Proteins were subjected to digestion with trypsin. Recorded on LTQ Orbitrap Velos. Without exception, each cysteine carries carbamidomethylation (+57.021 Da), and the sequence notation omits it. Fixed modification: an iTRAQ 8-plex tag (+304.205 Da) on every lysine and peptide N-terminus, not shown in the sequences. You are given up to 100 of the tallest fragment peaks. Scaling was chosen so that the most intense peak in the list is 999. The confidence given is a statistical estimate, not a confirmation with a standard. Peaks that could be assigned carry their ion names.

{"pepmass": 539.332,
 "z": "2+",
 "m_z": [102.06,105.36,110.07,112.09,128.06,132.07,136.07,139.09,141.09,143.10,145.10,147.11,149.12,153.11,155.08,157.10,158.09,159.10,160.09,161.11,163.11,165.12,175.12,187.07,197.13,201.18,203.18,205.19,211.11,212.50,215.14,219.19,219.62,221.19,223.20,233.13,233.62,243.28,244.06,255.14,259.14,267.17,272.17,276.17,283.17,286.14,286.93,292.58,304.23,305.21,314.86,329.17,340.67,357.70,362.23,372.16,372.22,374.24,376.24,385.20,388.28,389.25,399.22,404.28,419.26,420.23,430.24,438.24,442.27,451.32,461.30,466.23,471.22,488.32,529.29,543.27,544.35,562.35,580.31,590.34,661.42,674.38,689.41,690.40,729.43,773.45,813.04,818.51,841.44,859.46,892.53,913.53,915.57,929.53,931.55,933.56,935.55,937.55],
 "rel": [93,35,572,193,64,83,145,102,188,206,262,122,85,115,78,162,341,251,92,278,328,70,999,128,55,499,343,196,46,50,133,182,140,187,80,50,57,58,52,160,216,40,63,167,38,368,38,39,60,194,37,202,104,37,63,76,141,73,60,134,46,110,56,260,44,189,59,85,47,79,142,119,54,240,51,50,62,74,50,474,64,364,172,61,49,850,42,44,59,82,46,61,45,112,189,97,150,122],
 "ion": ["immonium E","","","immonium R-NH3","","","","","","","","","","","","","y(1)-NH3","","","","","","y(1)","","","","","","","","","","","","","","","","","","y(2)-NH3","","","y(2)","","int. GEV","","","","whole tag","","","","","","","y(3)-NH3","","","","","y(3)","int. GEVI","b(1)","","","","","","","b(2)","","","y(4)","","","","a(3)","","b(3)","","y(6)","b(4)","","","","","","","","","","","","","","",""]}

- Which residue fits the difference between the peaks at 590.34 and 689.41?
  With a residue mass of 99.07, valine (V) matches the gap of 99.07.

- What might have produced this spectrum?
  VGEVITR, probability 99%

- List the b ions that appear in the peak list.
  b1, b2, b3 and b4.

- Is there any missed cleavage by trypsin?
  None.

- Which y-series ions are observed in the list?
  y1, y2, y3, y4 and y6.